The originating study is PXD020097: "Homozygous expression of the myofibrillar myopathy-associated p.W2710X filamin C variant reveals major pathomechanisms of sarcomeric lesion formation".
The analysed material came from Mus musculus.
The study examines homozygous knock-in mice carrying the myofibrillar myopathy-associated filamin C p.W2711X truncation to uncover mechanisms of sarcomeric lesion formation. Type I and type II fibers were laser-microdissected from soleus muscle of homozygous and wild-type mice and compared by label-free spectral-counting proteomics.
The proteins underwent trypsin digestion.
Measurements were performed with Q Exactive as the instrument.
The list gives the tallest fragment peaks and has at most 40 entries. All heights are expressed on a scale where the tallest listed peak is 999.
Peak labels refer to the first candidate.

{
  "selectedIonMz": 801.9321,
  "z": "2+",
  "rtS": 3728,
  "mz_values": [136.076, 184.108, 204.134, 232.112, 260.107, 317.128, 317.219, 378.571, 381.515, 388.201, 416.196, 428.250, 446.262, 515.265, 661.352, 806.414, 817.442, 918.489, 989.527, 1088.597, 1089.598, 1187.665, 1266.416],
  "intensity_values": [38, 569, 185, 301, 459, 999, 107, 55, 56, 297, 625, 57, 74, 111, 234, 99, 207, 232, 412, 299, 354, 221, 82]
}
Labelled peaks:
y2 204.134
a2 232.112
b2 260.107
b3 317.128
y3 317.219
a4 388.201
b4 416.196
y4-H2O 428.250
y4 446.262
b5 515.265
y6 661.352
y8 817.442
y9 918.489
y10 989.527
y11 1088.597
y11 M+1 1089.598
y12 1187.665
Possible sequences:
- [+57.0215]-AMGVVVATGVNTEIGK, probability 70%
- none of these, probability 30%
Neutral mass: 1601.850 Da